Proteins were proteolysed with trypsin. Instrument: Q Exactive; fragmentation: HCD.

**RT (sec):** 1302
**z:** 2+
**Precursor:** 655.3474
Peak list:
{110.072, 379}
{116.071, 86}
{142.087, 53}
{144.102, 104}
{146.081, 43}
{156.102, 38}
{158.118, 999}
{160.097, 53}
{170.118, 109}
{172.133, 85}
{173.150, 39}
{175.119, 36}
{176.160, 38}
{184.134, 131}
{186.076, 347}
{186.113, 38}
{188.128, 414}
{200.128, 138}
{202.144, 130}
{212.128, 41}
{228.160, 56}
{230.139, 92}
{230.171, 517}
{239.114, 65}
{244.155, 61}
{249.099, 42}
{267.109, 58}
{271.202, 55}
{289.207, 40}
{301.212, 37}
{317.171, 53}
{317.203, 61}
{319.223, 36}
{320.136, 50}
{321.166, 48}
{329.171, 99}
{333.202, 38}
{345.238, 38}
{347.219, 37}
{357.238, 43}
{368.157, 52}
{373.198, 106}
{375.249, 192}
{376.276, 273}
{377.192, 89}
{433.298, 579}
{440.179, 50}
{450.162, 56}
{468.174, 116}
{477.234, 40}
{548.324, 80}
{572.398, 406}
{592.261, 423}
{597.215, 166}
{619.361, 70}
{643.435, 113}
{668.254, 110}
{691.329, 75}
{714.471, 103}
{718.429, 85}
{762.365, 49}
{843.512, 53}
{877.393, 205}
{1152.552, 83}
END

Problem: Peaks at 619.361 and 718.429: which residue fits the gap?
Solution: The difference is 99.068, which corresponds to valine (V), residue mass 99.068.

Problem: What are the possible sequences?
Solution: [+229.1629]-SC[+57.0215]DVADGK[+229.1629]
Est. probability: 99%

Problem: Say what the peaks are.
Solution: 376.276 y1+ | 433.298 y2+ | 548.324 y3+ | 619.361 y4+ | 718.429 y5+ | 317.203 b1+ | 477.234 b2+ | 592.261 b3+ | 691.329 b4+ | 762.365 b5+ | 877.393 b6+ | 289.207 a1+ | 230.171 intact tag

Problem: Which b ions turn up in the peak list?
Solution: b1, b2, b3, b4, b5 and b6.